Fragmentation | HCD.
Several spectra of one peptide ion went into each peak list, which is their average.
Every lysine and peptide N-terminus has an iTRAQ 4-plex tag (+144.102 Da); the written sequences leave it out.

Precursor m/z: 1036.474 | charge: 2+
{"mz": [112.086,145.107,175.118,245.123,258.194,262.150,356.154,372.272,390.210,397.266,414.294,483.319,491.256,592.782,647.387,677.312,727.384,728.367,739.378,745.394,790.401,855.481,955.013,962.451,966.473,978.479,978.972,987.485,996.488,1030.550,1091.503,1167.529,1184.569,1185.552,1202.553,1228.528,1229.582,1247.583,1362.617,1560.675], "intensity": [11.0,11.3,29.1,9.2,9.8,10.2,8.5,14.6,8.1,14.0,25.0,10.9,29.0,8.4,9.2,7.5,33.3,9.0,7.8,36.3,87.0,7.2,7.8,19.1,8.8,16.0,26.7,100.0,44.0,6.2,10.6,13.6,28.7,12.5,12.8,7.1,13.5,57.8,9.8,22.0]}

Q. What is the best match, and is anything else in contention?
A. LRS[Phospho]EDGVEGDLGETQSR
Certainty: 99%

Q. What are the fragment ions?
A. 112.086 is imm. R-NH3, 145.107 is cleaved tag, 175.118 is y1, 245.123 is y2-NH3, 258.194 is b1, 262.150 is y2, 390.210 is y3, 397.266 is b2-NH3, 414.294 is b2, 483.319 is b3-H3PO4, 491.256 is y4, 592.782 is b10-H3PO4++, 677.312 is y6, 727.384 is b5-H3PO4, 790.401 is y7, 962.451 is y9, 987.485 is precursor-H3PO4++, 1091.503 is y10, 1167.529 is b9, 1184.569 is b10-H3PO4, 1229.582 is y12-H2O, 1247.583 is y12, 1362.617 is y13, 1560.675 is y15-H3PO4

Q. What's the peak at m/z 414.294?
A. At m/z 414.294 the ion is b2, which denotes the first 2 residues (LR), charge 1+.

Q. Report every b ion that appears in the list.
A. b1, b2 and b9.

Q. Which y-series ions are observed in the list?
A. y1, y2, y3, y4, y6, y7, y9, y10, y12 and y13.